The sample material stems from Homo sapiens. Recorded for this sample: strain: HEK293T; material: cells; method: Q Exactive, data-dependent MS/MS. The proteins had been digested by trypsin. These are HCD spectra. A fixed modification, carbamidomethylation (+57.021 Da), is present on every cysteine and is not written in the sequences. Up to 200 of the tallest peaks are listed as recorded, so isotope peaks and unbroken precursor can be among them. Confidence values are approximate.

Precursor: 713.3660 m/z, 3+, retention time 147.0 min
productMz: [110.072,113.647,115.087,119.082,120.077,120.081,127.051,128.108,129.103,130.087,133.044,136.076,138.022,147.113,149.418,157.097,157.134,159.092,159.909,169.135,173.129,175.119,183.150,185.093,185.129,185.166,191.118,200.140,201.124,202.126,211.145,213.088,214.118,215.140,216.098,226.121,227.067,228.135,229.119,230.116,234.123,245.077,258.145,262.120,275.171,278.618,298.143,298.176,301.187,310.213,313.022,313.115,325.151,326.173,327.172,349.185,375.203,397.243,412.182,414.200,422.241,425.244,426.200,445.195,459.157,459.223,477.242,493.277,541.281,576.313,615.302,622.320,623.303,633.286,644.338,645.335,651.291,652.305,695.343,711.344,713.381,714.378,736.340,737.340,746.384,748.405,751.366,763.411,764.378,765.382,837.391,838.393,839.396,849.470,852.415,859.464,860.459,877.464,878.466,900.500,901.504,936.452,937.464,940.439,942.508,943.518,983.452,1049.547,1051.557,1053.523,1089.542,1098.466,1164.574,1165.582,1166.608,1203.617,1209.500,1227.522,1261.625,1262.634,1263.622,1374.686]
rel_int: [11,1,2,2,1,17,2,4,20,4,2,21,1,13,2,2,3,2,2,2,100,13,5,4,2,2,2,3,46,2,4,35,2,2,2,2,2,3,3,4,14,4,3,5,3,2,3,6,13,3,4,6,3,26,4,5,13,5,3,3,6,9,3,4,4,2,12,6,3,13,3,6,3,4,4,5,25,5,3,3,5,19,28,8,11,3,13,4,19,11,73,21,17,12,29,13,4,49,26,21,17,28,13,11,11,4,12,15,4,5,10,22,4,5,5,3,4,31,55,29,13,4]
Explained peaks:
- Imm-H, 110.072
- Imm-C(cam), 133.044
- y1, 175.119
- a2, 216.098
- b2-NH3, 227.067
- y4-H2O++, 230.116
- internal-LPD, 326.173
- y3, 349.185
- y4-H2O, 459.223
- y4, 477.242
- y5, 576.313
- y11-H2O++, 622.320
- a5, 623.303
- b5-H2O, 633.286
- b5, 651.291
- y6, 736.340
- y6 13C, 737.340
- b6, 764.378
- b6 13C, 765.382
- y7, 837.391
- y7 13C, 838.393
- y7 13C2, 839.396
- a7, 849.470
- b7-H2O, 859.464
- b7-H2O 13C, 860.459
- b7, 877.464
- b7 13C, 878.466
- y8, 936.452
- y9, 1049.547
- b9, 1089.542
- y10, 1164.574
- y10 13C, 1165.582
- y11, 1261.625
- y11 13C, 1262.634
- y12, 1374.686
Plausible peptides: {"ENRNHLLPDIVTCVQSSR": "99%"}
Mods: only the fixed ones; Formula: C88H148N30O30S; Precursor error: +3.0 ppm; Matched intensity: 43%; Backbone bonds with an ion: 12 of 17; Protein: Cancer-related nucleoside-triphosphatase (NTPCR, Q9BSD7); Protein's organism: Homo sapiens; Observed mass: 2137.076 Da; Order taken from the database: E1-H5
Probable co-eluting peptide: SIEDMTEEAFQK, 2+, precursor 714.32. Ions: y1 147.113, b2 201.124, y2 275.171, y3 422.241, b4 445.195, y4 493.277, y6 751.366, y7 852.415, y8 983.452, y10 1227.522